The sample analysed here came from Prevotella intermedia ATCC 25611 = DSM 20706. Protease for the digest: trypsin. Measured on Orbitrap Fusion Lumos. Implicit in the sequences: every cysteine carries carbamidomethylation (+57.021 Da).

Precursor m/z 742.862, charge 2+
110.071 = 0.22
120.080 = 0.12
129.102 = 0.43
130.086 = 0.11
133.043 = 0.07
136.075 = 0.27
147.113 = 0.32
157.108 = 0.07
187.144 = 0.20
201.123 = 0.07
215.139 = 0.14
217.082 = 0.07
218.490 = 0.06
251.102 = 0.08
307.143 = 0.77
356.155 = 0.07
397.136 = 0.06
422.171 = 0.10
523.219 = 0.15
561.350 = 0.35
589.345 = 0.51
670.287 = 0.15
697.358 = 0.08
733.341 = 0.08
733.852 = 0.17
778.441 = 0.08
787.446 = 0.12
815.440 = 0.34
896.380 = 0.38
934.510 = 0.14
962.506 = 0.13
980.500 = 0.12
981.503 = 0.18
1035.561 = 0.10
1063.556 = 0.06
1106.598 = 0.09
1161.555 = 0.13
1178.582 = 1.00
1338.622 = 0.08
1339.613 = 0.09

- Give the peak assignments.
  1178.582 -> b10; 307.143 -> y2; 589.345 -> b5; 129.102 -> y1-H2O; 896.380 -> y7; 561.350 -> a5; 815.440 -> b7; 147.113 -> y1; 136.075 -> imm. Y; 733.852 -> parent-H2O²⁺; 523.219 -> y4; 670.287 -> y5; 934.510 -> a8; 962.506 -> b8; 1161.555 -> b10-NH3; 787.446 -> a7; 120.080 -> imm. F; 130.086 -> y1-NH3; 1035.561 -> a9; 422.171 -> y3; 1338.622 -> b11; 133.043 -> imm. C(cam); 217.082 -> int(TD); 1063.556 -> b9

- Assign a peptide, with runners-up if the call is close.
  * RLGYVPEFTDCK [99%]

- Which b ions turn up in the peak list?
  b5, b7, b8, b9, b10 and b11.

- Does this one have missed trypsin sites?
  Missed cleavage count: 1; located after R1.

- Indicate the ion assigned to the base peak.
  At m/z 1178.582 the ion is b10, which denotes the first 10 residues (RLGYVPEFTD), charge 1+.